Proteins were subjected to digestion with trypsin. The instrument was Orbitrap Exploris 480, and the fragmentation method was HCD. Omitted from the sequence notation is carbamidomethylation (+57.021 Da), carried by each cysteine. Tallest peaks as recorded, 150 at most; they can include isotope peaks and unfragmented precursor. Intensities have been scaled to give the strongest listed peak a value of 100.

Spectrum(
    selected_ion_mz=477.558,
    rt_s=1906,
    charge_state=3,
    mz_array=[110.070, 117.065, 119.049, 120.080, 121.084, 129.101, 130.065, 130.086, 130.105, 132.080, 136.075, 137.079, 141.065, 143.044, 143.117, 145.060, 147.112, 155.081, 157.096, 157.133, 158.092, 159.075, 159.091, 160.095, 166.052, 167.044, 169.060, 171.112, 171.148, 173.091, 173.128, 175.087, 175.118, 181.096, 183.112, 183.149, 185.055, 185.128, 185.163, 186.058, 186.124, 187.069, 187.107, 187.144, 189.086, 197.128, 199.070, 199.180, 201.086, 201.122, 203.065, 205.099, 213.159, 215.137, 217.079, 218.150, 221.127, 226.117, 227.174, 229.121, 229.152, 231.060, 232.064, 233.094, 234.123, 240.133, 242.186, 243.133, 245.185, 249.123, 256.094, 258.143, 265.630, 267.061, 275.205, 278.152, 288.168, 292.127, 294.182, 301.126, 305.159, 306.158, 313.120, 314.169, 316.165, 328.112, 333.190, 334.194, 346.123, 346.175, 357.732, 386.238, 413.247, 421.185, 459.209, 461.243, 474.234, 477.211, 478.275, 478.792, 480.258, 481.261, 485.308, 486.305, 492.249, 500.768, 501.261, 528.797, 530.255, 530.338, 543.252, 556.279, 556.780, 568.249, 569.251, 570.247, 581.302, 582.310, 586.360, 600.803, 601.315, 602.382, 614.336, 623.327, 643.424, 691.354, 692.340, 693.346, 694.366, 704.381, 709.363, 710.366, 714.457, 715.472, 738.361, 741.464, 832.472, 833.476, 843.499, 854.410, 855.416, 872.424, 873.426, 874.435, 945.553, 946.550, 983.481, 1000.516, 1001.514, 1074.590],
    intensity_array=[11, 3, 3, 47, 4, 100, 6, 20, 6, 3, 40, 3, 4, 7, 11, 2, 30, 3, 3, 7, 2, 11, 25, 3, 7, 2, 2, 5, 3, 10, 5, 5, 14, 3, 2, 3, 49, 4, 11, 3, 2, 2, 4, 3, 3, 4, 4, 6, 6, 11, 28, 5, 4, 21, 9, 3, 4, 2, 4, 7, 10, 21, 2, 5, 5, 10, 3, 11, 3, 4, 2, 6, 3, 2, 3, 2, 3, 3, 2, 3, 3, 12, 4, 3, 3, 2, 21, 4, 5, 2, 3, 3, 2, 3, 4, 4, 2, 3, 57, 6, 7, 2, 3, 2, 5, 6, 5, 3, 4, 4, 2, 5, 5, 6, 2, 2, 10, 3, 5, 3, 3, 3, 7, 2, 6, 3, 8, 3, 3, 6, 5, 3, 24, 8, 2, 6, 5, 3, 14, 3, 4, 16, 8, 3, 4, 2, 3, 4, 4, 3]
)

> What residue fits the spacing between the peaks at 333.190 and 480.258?
Measured gap 147.068 versus residue mass 147.068: a match to phenylalanine (F).

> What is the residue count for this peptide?
Number of residues: 11.

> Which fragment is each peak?
y1 (147.112), y2 (333.190), y3 (480.258), y4 (581.302), y5 (709.363), y6 (872.424), y7 (1000.516), y7++ (500.768), y9++ (600.803), b2 (231.060), y1-H2O (129.101), y1-NH3 (130.086), y2-NH3 (316.165), y5-H2O (691.354), y5-NH3 (692.340), y6-H2O (854.410), y7-NH3++ (492.249), y8-H2O++ (556.279), a2 (203.065), F immonium (120.080), Y immonium (136.075), W immonium (159.091), F immonium M+1 (121.084), y1-H2O M+1 (130.105), Y immonium M+1 (137.079), W immonium M+1 (160.095), b2 M+1 (232.064), y2 M+1 (334.194), y3 M+1 (481.261), y8-H2O++ M+1 (556.780), y4 M+1 (582.310), y5-NH3 M+1 (693.346), y5 M+1 (710.366), y6 M+1 (873.426), y6 M+2 (874.435), y7 M+1 (1001.514)

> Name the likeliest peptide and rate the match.
DDAEKYQTFWK (firm, 99%)

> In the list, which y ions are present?
y1, y2, y3, y4, y5, y6, y7 and y9.

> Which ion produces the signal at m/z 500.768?
The signal at m/z 500.768 is annotated y7++: the last 7 residues (KYQTFWK), charge 2+.